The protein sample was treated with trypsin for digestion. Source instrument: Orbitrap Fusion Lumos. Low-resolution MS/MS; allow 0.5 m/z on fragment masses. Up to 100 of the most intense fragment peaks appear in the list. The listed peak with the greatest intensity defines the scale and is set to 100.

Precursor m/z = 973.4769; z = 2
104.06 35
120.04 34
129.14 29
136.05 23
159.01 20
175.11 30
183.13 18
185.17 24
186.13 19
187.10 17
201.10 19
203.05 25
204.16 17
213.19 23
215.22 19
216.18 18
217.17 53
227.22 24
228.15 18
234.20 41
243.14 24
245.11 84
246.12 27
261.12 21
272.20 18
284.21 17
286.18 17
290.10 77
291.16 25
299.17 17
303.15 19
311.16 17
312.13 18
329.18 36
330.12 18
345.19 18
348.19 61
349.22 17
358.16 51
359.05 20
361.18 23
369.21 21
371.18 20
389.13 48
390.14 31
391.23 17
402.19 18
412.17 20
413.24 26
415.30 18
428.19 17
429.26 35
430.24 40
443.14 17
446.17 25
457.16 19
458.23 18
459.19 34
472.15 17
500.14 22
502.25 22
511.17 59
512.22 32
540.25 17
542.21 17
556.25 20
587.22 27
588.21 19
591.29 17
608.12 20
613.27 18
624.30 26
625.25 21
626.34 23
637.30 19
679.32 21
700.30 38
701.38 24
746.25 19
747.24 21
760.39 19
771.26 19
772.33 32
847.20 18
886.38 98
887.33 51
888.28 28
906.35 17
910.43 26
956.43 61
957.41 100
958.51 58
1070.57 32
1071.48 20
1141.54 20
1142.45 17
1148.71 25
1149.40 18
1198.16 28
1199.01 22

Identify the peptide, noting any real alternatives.
  SAMVLEDMIGQFLYNSK (secure)

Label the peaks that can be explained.
234.20 is y2; 348.19 is y3; 511.17 is y4; 624.30 is y5; 771.26 is y6; 956.43 is y8; 159.01 is b2; 290.10 is b3; 389.13 is b4; 502.25 is b5; 746.25 is b7; 371.18 is b4-H2O; 613.27 is b6-H2O; 361.18 is a4; 104.06 is immonium M; 120.04 is immonium F; 136.05 is immonium Y

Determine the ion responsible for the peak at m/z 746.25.
The peak at m/z 746.25 is the ion b7, which here means the first 7 residues (SAMVLED), charge 1+.

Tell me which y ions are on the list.
y2, y3, y4, y5, y6 and y8.

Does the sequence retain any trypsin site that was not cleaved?
No, none.

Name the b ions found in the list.
b2, b3, b4, b5 and b7.